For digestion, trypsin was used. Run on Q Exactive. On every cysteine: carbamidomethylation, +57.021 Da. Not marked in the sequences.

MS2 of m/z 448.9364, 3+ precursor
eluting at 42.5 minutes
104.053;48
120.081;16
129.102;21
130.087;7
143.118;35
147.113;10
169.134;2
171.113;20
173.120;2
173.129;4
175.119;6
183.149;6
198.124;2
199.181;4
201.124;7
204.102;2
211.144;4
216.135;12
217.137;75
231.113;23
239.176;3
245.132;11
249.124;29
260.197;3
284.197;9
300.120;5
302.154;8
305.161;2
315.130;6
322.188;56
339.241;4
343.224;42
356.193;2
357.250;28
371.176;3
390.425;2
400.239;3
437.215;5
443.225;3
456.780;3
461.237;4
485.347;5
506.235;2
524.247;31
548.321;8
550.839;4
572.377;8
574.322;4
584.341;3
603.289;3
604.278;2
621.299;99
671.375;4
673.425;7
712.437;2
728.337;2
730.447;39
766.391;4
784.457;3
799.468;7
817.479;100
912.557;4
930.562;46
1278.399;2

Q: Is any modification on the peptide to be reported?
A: Negative.

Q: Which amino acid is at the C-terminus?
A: K, that is, lysine.

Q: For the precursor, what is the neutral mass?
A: Mass (neutral) 1343.787 Da, computed as (m/z − 1.00728) × 3.

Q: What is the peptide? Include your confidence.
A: MLGILSGTSKPIK (firm)

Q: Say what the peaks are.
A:
104.053 → immonium M
129.102 → y1-H2O
130.087 → y1-NH3
143.118 → int. LG-CO
147.113 → y1
171.113 → int. LG
173.129 → int. LS-CO
183.149 → int. PI-CO
198.124 → int. SK-H2O
201.124 → int. LS
211.144 → int. PI
216.135 → int. SK
217.137 → a2
245.132 → b2
260.197 → y2
284.197 → int. LGI
302.154 → b3
339.241 → y3-H2O
357.250 → y3
400.239 → y8-H2O 2+
456.780 → y9-H2O 2+
485.347 → y4
550.839 → y11 2+
572.377 → y5
673.425 → y6
712.437 → y7-H2O
730.447 → y7
799.468 → y8-H2O
817.479 → y8
912.557 → y9-H2O
930.562 → y9

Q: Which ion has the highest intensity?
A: The signal at m/z 817.479 is annotated y8: the last 8 residues (SGTSKPIK), charge 1+.

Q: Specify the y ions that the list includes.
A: y1, y2, y3, y4, y5, y6, y7, y8, y9 and y11.